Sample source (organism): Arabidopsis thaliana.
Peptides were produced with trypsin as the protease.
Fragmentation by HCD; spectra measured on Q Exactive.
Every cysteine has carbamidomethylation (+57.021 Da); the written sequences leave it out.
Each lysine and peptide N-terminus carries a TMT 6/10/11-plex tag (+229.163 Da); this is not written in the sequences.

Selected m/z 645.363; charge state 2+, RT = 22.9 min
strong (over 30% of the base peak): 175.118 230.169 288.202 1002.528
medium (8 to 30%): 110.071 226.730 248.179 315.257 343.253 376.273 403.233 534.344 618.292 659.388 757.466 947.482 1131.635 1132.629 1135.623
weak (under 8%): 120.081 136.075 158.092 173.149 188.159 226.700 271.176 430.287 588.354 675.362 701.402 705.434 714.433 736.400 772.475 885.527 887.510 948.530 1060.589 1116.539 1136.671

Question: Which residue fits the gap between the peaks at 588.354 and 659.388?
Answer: Delta = 71.034; match: alanine (A) (residue mass 71.037).

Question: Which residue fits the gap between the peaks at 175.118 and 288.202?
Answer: The distance between the peaks is 113.084, which fits the residue mass of leucine or isoleucine (L/I), 113.084.

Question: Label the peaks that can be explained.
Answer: 175.12: y1 +R; 288.20: y2 +I; 403.23: y3 +D; 947.48: y9; 343.25: b1 +I; 430.29: b2 +S; 588.35: b4 +TG; 659.39: b5 +A; 772.48: b6 +L; 887.51: b7 +D; 1002.53: b8 +D; 158.09: y1-NH3; 271.18: y2-NH3; 315.26: a1; 230.17: whole tag

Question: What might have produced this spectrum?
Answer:
1. ISTGALDDIR (very strong)

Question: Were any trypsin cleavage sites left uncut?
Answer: There are none.

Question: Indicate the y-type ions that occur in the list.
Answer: y1, y2, y3 and y9.

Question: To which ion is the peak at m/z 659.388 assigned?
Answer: The peak at m/z 659.388 is the ion b5, which here means the first 5 residues (ISTGA), charge 1+.

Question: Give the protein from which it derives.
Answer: ATP-dependent zinc metalloprotease FTSH 9, chloroplastic (FTSH9, Q9FIM2), residues 670 to 679; number of other genes with the same peptide: 1.